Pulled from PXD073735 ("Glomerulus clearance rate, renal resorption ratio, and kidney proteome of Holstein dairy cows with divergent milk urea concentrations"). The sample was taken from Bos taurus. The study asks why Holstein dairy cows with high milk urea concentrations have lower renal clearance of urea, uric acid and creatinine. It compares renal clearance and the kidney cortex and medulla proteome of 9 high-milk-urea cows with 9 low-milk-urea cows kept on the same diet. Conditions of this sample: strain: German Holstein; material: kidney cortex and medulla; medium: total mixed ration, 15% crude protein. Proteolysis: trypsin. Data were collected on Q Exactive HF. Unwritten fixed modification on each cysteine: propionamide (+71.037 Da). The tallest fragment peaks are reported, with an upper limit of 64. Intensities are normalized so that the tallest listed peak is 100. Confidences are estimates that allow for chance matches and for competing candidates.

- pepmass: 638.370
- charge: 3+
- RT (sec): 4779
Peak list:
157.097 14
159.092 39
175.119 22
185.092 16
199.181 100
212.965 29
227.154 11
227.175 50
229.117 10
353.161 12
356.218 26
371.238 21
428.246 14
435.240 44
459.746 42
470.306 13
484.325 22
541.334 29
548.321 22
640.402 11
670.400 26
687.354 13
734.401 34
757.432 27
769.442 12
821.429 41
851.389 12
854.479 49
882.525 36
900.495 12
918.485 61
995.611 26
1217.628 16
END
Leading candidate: LLEVKLGELPSWILM[+15.9949]R
Assignment confidence: 99%
PTMs: oxidation on M15
Formula: C89H149N21O23S
Calculated mass: 1912.0856 Da
Cleavages seen: 11 of 15
Protein: ATP synthase F(0) complex subunit f, mitochondrial (ATP5MF, Q28851)
Peak annotations:
157.10  int PS-28
159.09  imm W
175.12  y1
185.09  int PS
199.18  a2
227.18  b2
229.12  int EV
356.22  b3
371.24  y3-64
435.24  y3
459.75  y7(2+)
484.33  y4-64
548.32  y4
670.40  y5-64
734.40  y5
757.43  y6-64
821.43  y6
882.53  b8
900.50  y15(2+)
918.49  y7
995.61  b9
1217.63  y10